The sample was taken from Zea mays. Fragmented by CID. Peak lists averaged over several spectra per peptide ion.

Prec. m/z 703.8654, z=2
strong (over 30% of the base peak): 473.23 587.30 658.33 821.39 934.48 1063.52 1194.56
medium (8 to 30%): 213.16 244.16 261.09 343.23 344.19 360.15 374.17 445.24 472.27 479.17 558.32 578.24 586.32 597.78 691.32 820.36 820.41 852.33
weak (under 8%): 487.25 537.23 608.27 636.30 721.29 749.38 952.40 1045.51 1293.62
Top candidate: IVMELYAN[Deamidated]EVPK
Est. probability: 0.99
Modified residues: deamidation on N8
Molecular formula: C64H103N13O20S
Monoisotopic mass: 1405.7163 Da
Matched intensity: 89%
Protein: Peptidyl-prolyl cis-trans isomerase (CYP, P21569)
Residues whose order the peaks leave open: P11-K12
Fragment ions: [(213.16, "b2+"), (244.16, "y2+"), (261.09, "int(ME)"), (343.23, "y3+"), (344.19, "b3+"), (360.15, "int(VME)"), (374.17, "int(MEL)"), (445.24, "a4+"), (472.27, "y4+"), (473.23, "b4+"), (479.17, "int(YAN[Deamidated]E)"), (537.23, "int(MELY)"), (558.32, "a5+"), (586.32, "b5+"), (587.30, "y5+"), (597.78, "y10++"), (658.33, "y6+"), (749.38, "b6+"), (820.41, "b7+"), (821.39, "y7+"), (934.48, "y8+"), (1045.51, "y9-H2O+"), (1063.52, "y9+"), (1194.56, "y10+"), (1293.62, "y11+")]